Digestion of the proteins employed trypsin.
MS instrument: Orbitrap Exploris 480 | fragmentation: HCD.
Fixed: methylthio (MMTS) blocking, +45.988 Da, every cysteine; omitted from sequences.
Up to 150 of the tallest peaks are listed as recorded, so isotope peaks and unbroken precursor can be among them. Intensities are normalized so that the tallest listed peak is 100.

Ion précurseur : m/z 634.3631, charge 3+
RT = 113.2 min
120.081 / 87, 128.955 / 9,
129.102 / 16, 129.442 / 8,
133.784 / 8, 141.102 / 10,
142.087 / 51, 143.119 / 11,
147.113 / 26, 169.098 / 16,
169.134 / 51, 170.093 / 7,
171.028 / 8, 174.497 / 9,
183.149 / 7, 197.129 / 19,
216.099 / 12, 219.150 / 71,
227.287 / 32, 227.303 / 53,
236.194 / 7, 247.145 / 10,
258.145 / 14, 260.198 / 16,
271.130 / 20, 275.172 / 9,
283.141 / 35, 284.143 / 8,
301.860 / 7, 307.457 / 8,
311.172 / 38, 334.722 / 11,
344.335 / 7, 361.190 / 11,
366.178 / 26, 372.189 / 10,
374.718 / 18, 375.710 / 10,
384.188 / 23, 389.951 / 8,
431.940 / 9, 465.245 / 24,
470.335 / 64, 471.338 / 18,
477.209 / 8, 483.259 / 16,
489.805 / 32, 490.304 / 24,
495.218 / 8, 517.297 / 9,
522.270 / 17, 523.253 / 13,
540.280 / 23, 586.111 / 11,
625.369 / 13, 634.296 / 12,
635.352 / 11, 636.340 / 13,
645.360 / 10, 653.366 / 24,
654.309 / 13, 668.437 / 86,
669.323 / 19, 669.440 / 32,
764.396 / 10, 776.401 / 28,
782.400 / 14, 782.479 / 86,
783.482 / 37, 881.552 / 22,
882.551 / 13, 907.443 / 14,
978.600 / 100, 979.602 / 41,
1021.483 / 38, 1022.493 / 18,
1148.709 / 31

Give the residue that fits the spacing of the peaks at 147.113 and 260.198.
The gap is 113.085, which matches leucine or isoleucine (L/I), residue mass 113.084.

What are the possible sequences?
[Acetyl]-VEPANTVGLPVNPTPLLK [99%]

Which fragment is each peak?
978.600 y9, 782.479 y7, 668.437 y6, 470.335 y4, 142.087 b1, 979.602 y9 M+1, 311.172 internal PVN, 783.482 y7 M+1, 283.141 internal PAN, 489.805 y9++, 669.440 y6 M+1, 1148.709 y11, 147.113 y1, 490.304 y9++ M+1, 384.188 internal PANT, 540.280 internal PANTVG, 881.552 y8, 271.130 b2, 471.338 y4 M+1, 260.198 y2, 129.102 y1-H2O, 483.259 internal PANTV, 258.145 internal TVG, 882.551 y8 M+1, 654.309 b6, 334.722 y6++, 372.189 internal NTVG, 284.143 internal PAN M+1

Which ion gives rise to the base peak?
The signal at m/z 978.600 corresponds to y9, namely the last 9 residues (PVNPTPLLK), charge 1+.

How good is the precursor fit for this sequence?
m/z (calc) = 634.3629; error = +0.3 ppm.